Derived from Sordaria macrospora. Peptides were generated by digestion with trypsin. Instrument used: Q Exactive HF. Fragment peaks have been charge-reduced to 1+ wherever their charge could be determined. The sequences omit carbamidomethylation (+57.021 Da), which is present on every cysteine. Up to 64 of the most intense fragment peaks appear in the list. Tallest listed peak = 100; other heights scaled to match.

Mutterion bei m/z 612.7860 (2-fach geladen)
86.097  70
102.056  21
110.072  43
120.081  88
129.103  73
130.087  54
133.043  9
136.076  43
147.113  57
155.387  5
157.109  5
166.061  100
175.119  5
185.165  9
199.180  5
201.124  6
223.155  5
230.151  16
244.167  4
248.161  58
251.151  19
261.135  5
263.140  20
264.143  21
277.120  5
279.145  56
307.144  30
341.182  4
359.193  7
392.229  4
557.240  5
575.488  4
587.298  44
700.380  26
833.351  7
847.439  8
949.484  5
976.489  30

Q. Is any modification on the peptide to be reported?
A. Yes. Modification entry: formylation on the N-terminus.

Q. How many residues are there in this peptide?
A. 9 residues in total.

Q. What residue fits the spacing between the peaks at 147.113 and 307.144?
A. Delta = 160.031; match: cysteine (C) with carbamidomethylation (residue mass 160.031).

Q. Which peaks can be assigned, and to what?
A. 147.113 y1 +K; 307.144 y2 +C; 557.240 y4 +SY; 833.351 y6 +FE; 166.061 b1 +[+27.9949]-H; 279.145 b2 +L; 392.229 b3 +I; 129.103 y1-H2O; 130.087 y1-NH3; 261.135 b2-H2O; 251.151 a2; 277.120 internal FE; 86.097 immonium L/I; 102.056 immonium E; 110.072 immonium H; 120.081 immonium F; 133.043 immonium C(cam); 136.076 immonium Y

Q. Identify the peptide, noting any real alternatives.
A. {"[+27.9949]-HLIFESYCK": 0.85}

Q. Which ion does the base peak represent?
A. m/z 166.061 corresponds to b1, i.e. the first residue (H), charge 1+.

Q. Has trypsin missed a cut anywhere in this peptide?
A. None were missed.

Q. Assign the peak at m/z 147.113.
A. m/z 147.113: y1, the last residue (K), charge 1+.